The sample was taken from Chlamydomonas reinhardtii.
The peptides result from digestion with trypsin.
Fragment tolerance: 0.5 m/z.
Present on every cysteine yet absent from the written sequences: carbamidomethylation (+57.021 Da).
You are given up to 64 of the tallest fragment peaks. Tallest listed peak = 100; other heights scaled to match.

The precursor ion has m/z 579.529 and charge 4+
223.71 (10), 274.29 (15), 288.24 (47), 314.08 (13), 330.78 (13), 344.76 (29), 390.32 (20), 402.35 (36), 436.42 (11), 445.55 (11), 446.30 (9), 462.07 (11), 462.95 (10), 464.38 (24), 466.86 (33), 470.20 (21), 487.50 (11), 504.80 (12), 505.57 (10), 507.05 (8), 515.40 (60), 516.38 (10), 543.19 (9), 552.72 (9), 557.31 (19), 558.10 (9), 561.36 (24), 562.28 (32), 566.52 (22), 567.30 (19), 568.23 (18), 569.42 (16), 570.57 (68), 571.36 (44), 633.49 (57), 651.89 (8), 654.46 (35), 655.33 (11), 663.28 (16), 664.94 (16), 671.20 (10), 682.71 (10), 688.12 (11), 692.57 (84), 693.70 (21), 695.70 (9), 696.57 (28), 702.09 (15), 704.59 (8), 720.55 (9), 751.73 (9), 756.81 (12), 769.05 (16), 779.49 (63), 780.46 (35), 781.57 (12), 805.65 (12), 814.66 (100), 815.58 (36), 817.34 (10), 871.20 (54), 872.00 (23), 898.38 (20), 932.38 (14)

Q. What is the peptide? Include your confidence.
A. HGHNEIDEPMFTQPLMYKK (almost certain)

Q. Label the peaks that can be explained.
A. 779.49 is y6 | 692.57 is y11^2 | 756.81 is y12^2 | 814.66 is y13^2 | 871.20 is y14^2 | 446.30 is b4 | 223.71 is b4^2 | 288.24 is b5^2 | 344.76 is b6^2 | 402.35 is b7^2 | 932.38 is b8 | 466.86 is b8^2 | 515.40 is b9^2 | 654.46 is b11^2 | 769.05 is b13^2 | 817.34 is b14^2 | 314.08 is b3-18 | 557.31 is b5-18 | 780.46 is y6 isotope

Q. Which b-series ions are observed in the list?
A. b4, b5, b6, b7, b8, b9, b11, b13 and b14.

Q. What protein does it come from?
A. 2-oxoglutarate dehydrogenase, mitochondrial (CHLRE_12g537200v5, A0A2K3D581), residues 508 to 526.